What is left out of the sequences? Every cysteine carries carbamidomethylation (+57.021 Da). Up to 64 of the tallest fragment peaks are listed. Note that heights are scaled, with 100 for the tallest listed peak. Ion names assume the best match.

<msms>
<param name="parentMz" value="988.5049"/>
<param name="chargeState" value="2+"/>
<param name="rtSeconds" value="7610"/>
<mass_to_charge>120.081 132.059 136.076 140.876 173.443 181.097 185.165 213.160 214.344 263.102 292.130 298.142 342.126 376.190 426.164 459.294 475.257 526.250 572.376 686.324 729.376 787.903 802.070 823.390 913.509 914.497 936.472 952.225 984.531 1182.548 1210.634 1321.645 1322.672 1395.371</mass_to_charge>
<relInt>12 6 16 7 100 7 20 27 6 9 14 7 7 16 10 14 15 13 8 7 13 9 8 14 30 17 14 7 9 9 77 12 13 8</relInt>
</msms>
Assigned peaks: 459.294 y_4, 572.376 y_5, 913.509 y_8, 984.531 y_9, 1210.634 y_11, 213.160 b_2, 475.257 b_4, 1321.645 y_12-NH3, 185.165 a_2, 263.102 int(FD), 292.130 int(YQ), 298.142 int(PEA), 376.190 int(LFD), 426.164 int(FDY), 526.250 int(PDELA), 120.081 imm(F), 136.076 imm(Y)
Peptide call: VLFDYQPEAPDELALQK (0.90)
Elemental formula: C91H138N20O29
Calculated monoisotopic mass: 1974.9939 Da
Cleavages seen: 7 of 16
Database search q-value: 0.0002
From protein: SH3 domain-containing protein 21 (Sh3d21, Q7TSG5)
Organism: Mus musculus
Observed mass: 1974.995 Da
Residues the ladder does not order: V1-L2, F3-D4, Y5-Q6, P7-E8, P10-E12, A14-K17

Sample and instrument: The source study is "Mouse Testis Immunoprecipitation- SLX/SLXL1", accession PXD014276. The sample was taken from Mus musculus. Sample conditions: material: testis lysate; treatment: SLX/SLXL1 antibody immunoprecipitation. The peptides result from digestion with trypsin. Dissociation method: HCD.